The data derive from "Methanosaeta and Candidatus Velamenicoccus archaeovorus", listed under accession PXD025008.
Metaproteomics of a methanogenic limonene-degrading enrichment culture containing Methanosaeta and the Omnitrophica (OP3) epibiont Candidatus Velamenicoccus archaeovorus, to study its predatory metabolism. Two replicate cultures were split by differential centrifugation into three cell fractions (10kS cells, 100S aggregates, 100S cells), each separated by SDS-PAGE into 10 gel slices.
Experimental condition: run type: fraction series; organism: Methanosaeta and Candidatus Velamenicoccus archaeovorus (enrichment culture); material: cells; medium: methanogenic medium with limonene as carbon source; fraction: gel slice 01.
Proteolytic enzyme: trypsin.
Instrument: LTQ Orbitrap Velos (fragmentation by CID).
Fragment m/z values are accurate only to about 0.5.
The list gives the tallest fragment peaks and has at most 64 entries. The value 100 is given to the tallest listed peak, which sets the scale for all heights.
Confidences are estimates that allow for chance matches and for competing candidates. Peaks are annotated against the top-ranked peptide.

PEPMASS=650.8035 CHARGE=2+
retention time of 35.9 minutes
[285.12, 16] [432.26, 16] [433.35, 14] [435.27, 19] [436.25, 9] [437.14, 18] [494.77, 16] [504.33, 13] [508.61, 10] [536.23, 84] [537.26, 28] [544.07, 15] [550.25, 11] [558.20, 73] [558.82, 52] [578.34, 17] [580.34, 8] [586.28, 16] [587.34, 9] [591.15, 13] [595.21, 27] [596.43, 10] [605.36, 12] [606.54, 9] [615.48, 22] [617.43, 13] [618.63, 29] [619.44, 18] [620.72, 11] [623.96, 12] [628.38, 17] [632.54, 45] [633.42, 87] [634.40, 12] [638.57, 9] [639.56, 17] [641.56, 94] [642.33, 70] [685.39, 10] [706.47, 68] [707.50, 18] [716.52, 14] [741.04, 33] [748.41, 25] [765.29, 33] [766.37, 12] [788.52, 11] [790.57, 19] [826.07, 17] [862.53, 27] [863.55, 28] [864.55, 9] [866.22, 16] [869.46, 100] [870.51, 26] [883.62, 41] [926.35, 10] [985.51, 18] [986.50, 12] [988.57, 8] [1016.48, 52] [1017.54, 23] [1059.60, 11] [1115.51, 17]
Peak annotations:
* 869.46 = y7
* 641.56 = precursor-18^2+
* 536.23 = y4
* 558.20 = y9^2+
* 706.47 = y6
* 1016.48 = y8
* 765.29 = b7
* 537.26 = y4 iso1
* 595.21 = b5
* 870.51 = y7 iso1
* 748.41 = b7-17
* 1017.54 = y8 iso1
* 615.48 = y10^2+
* 435.27 = y3
* 707.50 = y6 iso1
* 578.34 = b5-17
* 1115.51 = y9
* 432.26 = b4
* 285.12 = b3
* 766.37 = b7 iso1
Peptide call: ANVM(ox)YGITMER
ID confidence: very high, 99%
Mods: oxidation on M4
Formula: C54H89N15O18S2
Monoisotopic mass: 1299.5951 Da
Intensity explained: 47%
Cleavages seen: 7 of 10
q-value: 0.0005
Precursor neutral mass: 1299.592 Da